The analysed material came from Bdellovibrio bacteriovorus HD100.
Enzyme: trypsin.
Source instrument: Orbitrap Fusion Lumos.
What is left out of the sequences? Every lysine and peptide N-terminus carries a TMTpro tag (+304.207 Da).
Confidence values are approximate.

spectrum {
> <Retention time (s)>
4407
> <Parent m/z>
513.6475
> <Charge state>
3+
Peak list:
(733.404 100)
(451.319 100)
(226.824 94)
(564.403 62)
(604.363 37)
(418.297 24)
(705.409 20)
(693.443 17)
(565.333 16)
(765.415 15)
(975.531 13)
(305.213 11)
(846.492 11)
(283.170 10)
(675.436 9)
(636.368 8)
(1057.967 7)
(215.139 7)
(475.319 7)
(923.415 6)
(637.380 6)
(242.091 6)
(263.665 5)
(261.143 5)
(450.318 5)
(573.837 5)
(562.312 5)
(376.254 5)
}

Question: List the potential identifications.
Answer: LGEELELK
Probability correct: 99%

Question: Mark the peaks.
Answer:
305.21: tag ion
418.30: b_1+
451.32: y_1+
475.32: b_2+
564.40: y_2+
604.36: b_3+
675.44: y_3-H2O+
693.44: y_3+
705.41: a_4+
733.40: b_4+
846.49: b_5+
975.53: b_6+

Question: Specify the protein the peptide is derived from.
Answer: Peptide chain release factor 2 (prfB, Q6MMY2), residues 57 to 64.

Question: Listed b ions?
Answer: b1, b2, b3, b4, b5 and b6.

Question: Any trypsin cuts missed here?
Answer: Missed cleavages: none.